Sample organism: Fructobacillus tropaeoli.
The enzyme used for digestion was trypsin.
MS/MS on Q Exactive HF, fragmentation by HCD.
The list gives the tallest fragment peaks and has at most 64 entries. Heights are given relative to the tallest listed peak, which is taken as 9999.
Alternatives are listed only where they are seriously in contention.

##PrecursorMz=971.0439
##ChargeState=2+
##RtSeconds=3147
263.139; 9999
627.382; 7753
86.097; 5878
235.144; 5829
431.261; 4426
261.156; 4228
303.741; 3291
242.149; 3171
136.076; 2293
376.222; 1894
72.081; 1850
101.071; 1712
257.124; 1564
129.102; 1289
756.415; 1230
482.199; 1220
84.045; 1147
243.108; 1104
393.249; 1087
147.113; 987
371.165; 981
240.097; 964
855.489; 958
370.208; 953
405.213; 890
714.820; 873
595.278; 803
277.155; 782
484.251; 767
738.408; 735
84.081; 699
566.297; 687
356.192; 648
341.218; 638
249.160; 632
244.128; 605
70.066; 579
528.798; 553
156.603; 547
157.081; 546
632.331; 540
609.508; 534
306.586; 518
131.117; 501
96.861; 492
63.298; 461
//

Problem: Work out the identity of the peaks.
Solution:
imm. P	70.07
imm. V	72.08
imm. E-H2O	84.05
imm. K-NH3	84.08
imm. L/I	86.10
imm. Q	101.07
y1-H2O	129.10
imm. Y	136.08
y1	147.11
a2	235.14
internal IQ	242.15
internal QN	243.11
y2-NH3	244.13
internal YI-CO	249.16
internal QQ	257.12
y2	261.16
b2	263.14
internal YI	277.16
internal QLV	341.22
internal NQL	356.19
internal IQQ	370.21
internal QQN	371.17
b3	376.22
internal YIQ	405.21
y4	431.26
internal IQQN	484.25
y6	627.38
y7-H2O	738.41
y8	855.49

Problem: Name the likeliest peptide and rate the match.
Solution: VYIQQNQLVVEPVGLNK (99%)

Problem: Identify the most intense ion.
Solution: For m/z 263.139, the assignment is b2: the first 2 residues (VY), charge 1+.

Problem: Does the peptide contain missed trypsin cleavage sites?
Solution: There are none.

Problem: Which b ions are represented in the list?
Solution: b2 and b3.